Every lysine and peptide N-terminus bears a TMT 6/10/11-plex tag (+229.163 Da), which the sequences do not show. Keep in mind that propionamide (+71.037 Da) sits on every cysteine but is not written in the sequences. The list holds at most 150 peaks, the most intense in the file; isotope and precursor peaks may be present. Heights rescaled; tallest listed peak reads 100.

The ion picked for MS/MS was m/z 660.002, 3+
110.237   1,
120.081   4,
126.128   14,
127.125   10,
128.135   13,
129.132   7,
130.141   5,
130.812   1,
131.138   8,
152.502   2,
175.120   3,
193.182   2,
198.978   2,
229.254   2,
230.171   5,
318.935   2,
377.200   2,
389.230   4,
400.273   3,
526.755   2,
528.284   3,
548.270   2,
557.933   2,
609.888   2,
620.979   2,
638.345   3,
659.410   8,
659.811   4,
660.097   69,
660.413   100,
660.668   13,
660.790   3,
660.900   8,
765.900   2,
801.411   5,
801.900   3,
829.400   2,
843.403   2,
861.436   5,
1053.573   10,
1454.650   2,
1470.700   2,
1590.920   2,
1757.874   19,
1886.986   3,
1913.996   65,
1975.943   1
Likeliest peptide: M(ox)AGSAFDFENMKR (0.90)
Modifications: oxidation on M1
Monoisotopic mass: 1976.9854 Da
Explained intensity: 22%
Bond coverage: 4 of 12
Order taken from the database: A2-D7, F8-E9, N10-K12
Assigned peaks: imm. F at 120.081, reporter ion at 126.128, reporter ion at 127.125, reporter ion at 128.135, reporter ion at 129.132, reporter ion at 130.141, reporter ion at 131.138, y(1) at 175.120, cleaved tag at 230.171, b(1) at 377.200, y(4)++ at 389.230, y(12)++ at 801.411, b(7)-CH4SO at 861.436, y(6) at 1053.573

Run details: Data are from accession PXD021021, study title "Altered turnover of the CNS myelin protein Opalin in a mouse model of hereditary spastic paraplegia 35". Source organism: Mus musculus. Recorded for this sample: material: brain myelin; mixed conditions: wild type and FA2H knockout at 6, 13 and 17 months. The digestion used trypsin. Mass spectrometer: LTQ Orbitrap Velos. Fragment peaks have been charge-reduced to 1+ wherever their charge could be determined.